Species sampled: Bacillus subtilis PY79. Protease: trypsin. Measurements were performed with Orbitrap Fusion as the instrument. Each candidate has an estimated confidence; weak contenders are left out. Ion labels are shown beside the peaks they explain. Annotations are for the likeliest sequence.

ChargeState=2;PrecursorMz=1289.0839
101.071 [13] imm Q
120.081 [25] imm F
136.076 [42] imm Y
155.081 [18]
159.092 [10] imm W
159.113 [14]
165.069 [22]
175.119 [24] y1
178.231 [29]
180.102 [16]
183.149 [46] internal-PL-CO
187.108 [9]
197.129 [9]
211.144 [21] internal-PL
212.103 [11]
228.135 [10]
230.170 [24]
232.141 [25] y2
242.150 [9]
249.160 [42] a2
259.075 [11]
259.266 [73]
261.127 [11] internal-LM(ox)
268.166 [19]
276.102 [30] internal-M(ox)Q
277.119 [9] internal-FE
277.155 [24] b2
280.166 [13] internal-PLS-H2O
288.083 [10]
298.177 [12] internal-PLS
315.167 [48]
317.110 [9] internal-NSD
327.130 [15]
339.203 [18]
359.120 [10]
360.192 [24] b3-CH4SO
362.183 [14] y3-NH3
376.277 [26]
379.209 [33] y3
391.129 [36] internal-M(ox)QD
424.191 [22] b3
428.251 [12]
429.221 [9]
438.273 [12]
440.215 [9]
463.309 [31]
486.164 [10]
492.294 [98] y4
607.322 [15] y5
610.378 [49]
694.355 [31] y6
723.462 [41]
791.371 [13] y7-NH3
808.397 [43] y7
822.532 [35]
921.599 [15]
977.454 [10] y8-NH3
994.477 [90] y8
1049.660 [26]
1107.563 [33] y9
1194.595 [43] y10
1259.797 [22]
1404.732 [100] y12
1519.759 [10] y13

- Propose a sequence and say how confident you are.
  {"YLM(ox)QDFEDDPLSIWNSDIFGR": 0.99}